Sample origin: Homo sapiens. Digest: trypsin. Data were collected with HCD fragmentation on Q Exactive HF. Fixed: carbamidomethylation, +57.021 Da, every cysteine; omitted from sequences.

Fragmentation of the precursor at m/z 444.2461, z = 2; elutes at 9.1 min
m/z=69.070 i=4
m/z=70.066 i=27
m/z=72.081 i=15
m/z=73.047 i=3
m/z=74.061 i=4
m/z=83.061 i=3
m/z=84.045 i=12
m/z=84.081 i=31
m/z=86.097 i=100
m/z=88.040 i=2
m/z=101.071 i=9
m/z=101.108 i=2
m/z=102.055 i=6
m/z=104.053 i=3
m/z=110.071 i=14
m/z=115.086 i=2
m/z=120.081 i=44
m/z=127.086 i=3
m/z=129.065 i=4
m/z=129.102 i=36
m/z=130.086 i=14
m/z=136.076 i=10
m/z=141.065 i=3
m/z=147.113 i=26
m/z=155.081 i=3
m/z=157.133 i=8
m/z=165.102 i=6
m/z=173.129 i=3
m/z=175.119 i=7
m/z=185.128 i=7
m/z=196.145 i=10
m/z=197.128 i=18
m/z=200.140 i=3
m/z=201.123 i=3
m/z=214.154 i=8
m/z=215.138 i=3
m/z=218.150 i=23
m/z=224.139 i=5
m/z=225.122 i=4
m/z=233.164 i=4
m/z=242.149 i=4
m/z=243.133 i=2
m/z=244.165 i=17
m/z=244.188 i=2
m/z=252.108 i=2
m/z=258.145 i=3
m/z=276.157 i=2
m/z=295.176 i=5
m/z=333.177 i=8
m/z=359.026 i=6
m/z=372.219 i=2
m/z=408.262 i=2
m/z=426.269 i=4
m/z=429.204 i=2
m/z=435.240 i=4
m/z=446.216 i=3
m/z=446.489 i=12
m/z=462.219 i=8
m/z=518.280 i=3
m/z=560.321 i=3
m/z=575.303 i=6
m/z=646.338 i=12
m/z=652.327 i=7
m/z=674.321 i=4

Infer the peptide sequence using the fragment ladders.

Precursor m/z = 444.2461, charge = 2+, neutral mass = 886.478 Da.

y ladder, starting at 19.018 for water plus a proton, read from the C-terminus:
y1 147.113: +128.095 = K
y2 218.150: +71.037 = A
y3 333.177: +115.027 = D
y4 462.219: +129.042 = E
y5 575.303: +113.084 = L/I
y6 646.338: +71.035 = A
Spacing between the final y ion and MH+: 241.15 = a gap consistent with L/I + Q

b ions in order from the N-terminus, measured from a proton (1.007):
b2 242.149: +241.142 = a gap consistent with L/I + Q
b4 426.269: +184.120 = a gap consistent with A + L/I

The steps fix <241.142>ALEDAK, where a mass stands for residues that they leave open. Read L as L or I.

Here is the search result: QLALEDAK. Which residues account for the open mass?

- QL: calculated 241.143, observed 241.142
Whole peptide: calculated 886.476 Da, measured 886.478.

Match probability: 99%
Peaks accounted for: 84.045 is immonium E-H2O; 84.081 is immonium K-NH3; 86.097 is immonium L/I; 88.040 is immonium D; 101.071 is a1; 101.108 is immonium K; 102.055 is immonium E; 129.102 is y1-H2O; 130.086 is y1-NH3; 147.113 is y1; 157.133 is internal LA-CO; 185.128 is internal LA; 200.140 is y2-H2O; 201.123 is y2-NH3; 214.154 is a2; 215.138 is internal LE-CO; 218.150 is y2; 224.139 is b2-H2O; 225.122 is b2-NH3; 242.149 is b2; 243.133 is internal LE; 295.176 is b3-H2O; 333.177 is y3; 408.262 is b4-H2O; 426.269 is b4; 435.240 is parent-H2O++; 462.219 is y4; 575.303 is y5; 646.338 is y6; 652.327 is b6-H2O